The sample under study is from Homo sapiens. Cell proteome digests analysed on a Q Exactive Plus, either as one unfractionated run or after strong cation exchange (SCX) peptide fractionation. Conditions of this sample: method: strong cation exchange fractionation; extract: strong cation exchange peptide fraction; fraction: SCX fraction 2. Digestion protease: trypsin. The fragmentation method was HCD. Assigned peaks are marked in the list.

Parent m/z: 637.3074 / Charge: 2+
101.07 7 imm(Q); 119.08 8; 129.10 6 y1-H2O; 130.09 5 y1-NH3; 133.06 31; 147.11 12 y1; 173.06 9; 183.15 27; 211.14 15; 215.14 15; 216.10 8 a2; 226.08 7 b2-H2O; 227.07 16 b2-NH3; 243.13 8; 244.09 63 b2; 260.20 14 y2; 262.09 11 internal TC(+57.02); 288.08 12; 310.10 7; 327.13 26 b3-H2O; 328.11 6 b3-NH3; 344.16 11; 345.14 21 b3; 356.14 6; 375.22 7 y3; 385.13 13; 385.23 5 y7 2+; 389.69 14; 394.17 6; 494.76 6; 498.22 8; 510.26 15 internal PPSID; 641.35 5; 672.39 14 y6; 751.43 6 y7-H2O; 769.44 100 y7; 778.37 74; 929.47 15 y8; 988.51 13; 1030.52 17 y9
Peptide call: DQTC(+57.02)PPSIDLK, probability 0.99
Theoretical neutral mass: 1272.6020 Da; Mass error: -1.4 ppm; Backbone bonds with an ion: 7 of 10; Protein: Titin (TTN, Q8WZ42); Species: Homo sapiens; Precursor neutral mass: 1272.600 Da; Residues whose order the peaks leave open: D1-Q2, P6-I8
Probable second peptide in the scan: DGDPLPSSLSC(+57.02)K, charge 2, m/z 638.30; its peaks: b2 173.06, b3 288.08, b4 385.13, y3 394.17, b5 498.22, y7 778.37, y9 988.51